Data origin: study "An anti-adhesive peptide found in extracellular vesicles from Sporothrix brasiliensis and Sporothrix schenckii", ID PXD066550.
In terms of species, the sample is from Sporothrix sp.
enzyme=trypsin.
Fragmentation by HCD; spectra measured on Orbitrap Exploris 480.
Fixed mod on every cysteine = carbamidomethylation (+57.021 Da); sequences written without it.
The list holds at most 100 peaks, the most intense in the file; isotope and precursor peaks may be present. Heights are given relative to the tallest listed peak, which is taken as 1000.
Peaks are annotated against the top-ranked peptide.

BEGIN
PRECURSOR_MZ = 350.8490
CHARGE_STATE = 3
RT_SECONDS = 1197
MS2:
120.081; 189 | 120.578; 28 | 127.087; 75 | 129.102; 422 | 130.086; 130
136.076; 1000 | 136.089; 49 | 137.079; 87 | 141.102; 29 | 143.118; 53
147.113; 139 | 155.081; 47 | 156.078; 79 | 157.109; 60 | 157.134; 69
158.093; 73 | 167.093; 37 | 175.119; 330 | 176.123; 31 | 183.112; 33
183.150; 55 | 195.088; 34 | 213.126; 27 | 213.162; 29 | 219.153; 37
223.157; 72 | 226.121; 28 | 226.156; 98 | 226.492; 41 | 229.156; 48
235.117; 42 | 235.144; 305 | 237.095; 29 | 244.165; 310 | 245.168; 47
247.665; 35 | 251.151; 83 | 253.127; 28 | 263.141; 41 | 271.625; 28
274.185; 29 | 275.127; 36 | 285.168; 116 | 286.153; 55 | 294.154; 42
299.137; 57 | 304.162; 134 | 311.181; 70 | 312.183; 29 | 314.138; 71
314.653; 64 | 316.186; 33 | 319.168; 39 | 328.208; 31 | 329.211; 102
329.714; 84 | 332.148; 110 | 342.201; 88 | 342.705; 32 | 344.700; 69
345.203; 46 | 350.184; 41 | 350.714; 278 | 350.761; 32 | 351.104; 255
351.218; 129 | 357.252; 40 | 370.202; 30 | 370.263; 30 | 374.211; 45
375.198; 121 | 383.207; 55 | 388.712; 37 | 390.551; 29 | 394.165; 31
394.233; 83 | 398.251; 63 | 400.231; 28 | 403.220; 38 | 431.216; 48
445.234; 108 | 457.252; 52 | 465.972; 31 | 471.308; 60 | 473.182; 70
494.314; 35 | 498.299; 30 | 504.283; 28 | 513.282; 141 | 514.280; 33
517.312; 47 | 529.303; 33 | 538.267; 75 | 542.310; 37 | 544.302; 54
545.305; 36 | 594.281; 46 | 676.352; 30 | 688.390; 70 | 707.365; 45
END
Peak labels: y1 = 175.119 | y2 = 304.162 | y3 = 375.198 | y4 = 538.267 | b2 = 285.168 | b3 = 398.251 | b4 = 513.282 | b5 = 676.352 | y1-H2O = 157.109 | y1-NH3 = 158.093 | y2-H2O = 286.153 | a3 = 370.263 | Imm-Y = 136.076 | Imm-Y M+1 = 137.079 | y1 M+1 = 176.123 | b4 M+1 = 514.280
Candidate: RQLDYAER
Estimated confidence: 0.99
Mods: none | Formula: C44H71N15O15 | Share of listed intensity explained: 29% | Bond coverage: 6 of 7 | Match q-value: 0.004 | Neutral mass: 1049.525 Da | Termini: one end was not made by the enzyme | Order not shown by the fragments: R1-Q2